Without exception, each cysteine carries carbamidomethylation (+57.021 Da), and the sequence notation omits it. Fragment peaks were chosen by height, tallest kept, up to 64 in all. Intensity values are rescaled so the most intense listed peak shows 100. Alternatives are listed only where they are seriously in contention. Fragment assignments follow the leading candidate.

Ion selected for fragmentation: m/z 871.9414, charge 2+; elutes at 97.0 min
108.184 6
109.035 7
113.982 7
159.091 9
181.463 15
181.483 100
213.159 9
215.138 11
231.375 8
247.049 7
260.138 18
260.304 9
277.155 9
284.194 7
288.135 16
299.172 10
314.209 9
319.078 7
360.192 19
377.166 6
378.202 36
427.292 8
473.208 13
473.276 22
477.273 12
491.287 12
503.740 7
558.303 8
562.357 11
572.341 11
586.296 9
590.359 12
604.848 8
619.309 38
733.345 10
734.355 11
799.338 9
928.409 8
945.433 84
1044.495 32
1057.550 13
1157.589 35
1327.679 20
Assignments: y5 at 619.31, y6 at 733.35, y8 at 945.43, y9 at 1044.50, y10 at 1157.59, y12 at 1327.68, b2 at 288.14, b4 at 473.21, b5 at 586.30, y8-17 at 928.41, a2 at 260.14, a5 at 558.30, internal-IV at 213.16, internal-GLI at 284.19, internal-QGL at 299.17, imm W at 159.09
Assignment: TWQGLIVPDNPPYDK
Probability: 0.99
Alternative assignments: nothing close
Theoretical neutral mass: 1741.8675 Da
Precursor error: +0.4 ppm
Share of listed intensity explained: 46%
Protein match: Ubiquitin-conjugating enzyme E2 L3 (UBE2L3, P68036)
Residues: 34-48
Precursor neutral mass: 1741.868 Da
Order taken from the database: T1-W2, P8-D9, P11-K15

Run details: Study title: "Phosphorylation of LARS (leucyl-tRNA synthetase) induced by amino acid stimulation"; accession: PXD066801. The sample originates from Homo sapiens. Conditions of this sample: strain: HEK293T; material: cells; genotype: overexpression of FLAG-tagged LARS; extract: anti-FLAG affinity purification, in-gel digest of LARS band. Protease for the digest: trypsin. MS/MS acquired on Orbitrap Eclipse.